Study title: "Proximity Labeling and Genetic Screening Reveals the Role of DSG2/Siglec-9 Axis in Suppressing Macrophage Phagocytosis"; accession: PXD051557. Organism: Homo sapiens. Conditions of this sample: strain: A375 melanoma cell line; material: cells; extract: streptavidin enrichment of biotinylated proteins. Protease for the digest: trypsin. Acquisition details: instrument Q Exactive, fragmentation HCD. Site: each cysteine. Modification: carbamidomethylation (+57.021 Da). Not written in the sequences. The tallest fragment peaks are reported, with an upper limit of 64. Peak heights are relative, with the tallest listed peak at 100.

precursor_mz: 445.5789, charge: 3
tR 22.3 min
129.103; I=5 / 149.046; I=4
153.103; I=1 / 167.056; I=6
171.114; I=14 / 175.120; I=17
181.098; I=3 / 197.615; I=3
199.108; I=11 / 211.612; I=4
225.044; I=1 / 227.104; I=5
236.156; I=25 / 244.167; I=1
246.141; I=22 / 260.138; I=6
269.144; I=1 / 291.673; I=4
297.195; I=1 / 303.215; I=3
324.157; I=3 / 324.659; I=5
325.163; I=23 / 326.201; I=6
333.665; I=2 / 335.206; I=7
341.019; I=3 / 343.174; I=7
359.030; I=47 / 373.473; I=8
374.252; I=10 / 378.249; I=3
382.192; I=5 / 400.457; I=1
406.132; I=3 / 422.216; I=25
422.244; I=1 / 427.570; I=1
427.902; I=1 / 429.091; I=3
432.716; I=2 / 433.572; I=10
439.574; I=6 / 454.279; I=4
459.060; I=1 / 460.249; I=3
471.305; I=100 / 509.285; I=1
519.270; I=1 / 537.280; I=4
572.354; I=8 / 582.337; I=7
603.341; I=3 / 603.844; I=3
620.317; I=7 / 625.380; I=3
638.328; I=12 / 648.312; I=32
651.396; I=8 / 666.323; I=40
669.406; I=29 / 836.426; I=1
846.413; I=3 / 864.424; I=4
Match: EGRPPEPTPAKR [99%]
PTMs: none
Mass error: +3.5 ppm
Matched intensity: 74%
Bonds covered: 9 of 11
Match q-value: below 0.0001
From protein: Serine/arginine repetitive matrix protein 2 (SRRM2, Q9UQ35)
Protein positions: 2592-2603
Precursor neutral mass: 1333.715 Da
Order taken from the database: G2-R3
Marked peaks: internal PT-CO (171.114), y1 (175.120), internal PT-H2O (181.098), internal PT (199.108), b4-H2O²⁺ (211.612), internal PE (227.104), y4²⁺ (236.156), b5-H2O²⁺ (260.138), b5²⁺ (269.144), internal PAK (297.195), y2 (303.215), internal PPE (324.157), b6-H2O²⁺ (324.659), b3-H2O (325.163), y6-H2O²⁺ (326.201), b6²⁺ (333.665), y6²⁺ (335.206), b3 (343.174), y3 (374.252), b7²⁺ (382.192), b4-H2O (422.216), b8²⁺ (432.716), prec-H2O³⁺ (439.574), y4-NH3 (454.279), y4 (471.305), a5 (509.285), b5-H2O (519.270), b5 (537.280), y5 (572.354), y11²⁺ (603.341), y11²⁺ isotope (603.844), a6 (638.328), b6-H2O (648.312), y6-H2O (651.396), b6 (666.323), y6 (669.406), a8 (836.426), b8-H2O (846.413), b8 (864.424)